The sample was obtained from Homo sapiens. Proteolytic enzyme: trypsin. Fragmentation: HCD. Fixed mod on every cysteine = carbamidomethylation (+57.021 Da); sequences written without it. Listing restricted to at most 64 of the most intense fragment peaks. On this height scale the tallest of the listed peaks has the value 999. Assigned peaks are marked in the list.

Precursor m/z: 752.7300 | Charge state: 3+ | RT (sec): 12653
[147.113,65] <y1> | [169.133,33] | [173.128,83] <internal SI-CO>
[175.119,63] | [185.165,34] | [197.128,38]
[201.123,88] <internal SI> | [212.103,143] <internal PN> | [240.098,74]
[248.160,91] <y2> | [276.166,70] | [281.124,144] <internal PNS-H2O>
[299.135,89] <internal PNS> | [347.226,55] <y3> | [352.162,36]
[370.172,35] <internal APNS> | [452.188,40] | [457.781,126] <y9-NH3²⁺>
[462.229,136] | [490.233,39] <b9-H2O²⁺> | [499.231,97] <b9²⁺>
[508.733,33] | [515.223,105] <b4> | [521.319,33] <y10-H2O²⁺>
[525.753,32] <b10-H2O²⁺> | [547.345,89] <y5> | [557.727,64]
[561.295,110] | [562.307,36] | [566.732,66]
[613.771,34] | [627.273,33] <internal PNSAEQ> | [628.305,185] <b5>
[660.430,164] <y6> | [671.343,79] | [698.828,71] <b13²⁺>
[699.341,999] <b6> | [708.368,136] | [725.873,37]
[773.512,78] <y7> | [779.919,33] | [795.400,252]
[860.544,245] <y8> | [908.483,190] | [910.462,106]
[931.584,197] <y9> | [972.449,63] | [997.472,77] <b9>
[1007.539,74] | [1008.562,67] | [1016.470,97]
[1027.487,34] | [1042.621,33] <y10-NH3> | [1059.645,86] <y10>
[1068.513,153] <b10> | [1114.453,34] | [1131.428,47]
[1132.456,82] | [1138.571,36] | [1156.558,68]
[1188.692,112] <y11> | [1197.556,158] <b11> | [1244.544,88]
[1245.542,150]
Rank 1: RN[Deamidated]QDLAPNSAEQASILSLVTK 0.55; or RNQ[Deamidated]DLAPNSAEQASILSLVTK 0.45
Organism: Homo sapiens
Measured neutral mass: 2255.168 Da